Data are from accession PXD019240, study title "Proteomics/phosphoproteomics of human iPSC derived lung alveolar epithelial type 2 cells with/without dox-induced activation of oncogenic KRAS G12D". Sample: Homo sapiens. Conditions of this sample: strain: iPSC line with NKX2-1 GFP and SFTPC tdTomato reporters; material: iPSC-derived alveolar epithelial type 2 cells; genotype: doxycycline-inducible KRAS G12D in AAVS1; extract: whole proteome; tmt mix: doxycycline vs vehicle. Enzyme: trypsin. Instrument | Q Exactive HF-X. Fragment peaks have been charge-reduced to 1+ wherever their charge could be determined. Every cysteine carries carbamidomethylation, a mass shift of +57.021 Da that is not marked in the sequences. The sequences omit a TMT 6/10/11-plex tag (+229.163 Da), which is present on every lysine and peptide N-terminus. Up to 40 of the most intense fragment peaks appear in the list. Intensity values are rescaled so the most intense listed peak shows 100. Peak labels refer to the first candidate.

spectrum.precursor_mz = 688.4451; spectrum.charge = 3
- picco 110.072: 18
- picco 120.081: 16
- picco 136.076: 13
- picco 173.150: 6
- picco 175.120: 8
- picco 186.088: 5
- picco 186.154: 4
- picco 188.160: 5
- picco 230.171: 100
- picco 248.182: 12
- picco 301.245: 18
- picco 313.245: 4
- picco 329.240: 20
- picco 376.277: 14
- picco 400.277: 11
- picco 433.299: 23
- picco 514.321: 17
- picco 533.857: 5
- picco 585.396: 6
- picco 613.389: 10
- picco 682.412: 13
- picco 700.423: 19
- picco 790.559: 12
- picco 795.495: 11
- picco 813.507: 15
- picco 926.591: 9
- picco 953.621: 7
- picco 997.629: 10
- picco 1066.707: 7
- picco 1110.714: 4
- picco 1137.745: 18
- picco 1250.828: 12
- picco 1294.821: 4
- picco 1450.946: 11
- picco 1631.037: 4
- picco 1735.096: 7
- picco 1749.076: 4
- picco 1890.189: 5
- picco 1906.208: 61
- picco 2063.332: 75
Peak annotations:
* 136.076 = imm. Y
* 186.088 = int. AN
* 230.171 = intact tag
* 301.245 = a1
* 329.240 = b1
* 376.277 = y1
* 400.277 = b2
* 433.299 = y2
* 514.321 = b3
* 533.857 = y5²⁺
* 585.396 = a4
* 613.389 = b4
* 682.412 = b5-H2O
* 700.423 = b5
* 790.559 = y3
* 795.495 = b6-H2O
* 813.507 = b6
* 926.591 = b7
* 953.621 = y4
* 997.629 = b8
* 1066.707 = y5
* 1110.714 = b9
* 1137.745 = y6
* 1250.828 = y7
* 1450.946 = y9
* 1631.037 = b11
* 1735.096 = y12
* 2063.332 = prec
Top hit: VANVSLLALYKGK
Confidence: high, 99%
Theoretical neutral mass: 2062.3123 Da
Intensity explained: 76%
Cleavages seen: 12 of 12
Organism: Homo sapiens
Measured neutral mass: 2062.313 Da
Residues whose order the peaks leave open: none